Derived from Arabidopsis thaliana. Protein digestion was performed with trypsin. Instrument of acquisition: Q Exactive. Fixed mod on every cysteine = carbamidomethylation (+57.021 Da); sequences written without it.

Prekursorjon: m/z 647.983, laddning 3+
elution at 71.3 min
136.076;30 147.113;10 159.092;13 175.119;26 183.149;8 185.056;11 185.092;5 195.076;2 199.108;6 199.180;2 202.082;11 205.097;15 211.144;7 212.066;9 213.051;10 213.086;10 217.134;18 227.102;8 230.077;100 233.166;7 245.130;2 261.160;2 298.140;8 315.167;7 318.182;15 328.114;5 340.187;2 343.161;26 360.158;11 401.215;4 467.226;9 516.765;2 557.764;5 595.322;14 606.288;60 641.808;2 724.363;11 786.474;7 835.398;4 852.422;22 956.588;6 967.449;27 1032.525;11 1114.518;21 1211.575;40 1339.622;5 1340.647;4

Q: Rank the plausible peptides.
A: DNILFGAPFDQEKYER
Estimated confidence: near certain

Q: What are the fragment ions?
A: 136.076 [imm Y] | 175.119 [y1+] | 202.082 [a2+] | 205.097 [internal FG] | 212.066 [b2-H2O+] | 213.051 [b2-NH3+] | 217.134 [internal PF-CO] | 230.077 [b2+] | 233.166 [internal LF-CO] | 245.130 [internal PF] | 261.160 [internal LF] | 315.167 [a3+] | 318.182 [internal LFG] | 343.161 [b3+] | 360.158 [internal PFD] | 467.226 [y3+] | 557.764 [y8++] | 595.322 [y4+] | 606.288 [y9++] | 641.808 [y10++] | 724.363 [y5+] | 835.398 [y6-NH3+] | 852.422 [y6+] | 967.449 [y7+] | 1114.518 [y8+] | 1211.575 [y9+] | 1339.622 [y11+]

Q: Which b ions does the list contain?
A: b2 and b3.

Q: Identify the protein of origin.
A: ABC transporter C family member 1 (ABCC1, Q9C8G9), residues 696 to 711 (shared; other genes: 1).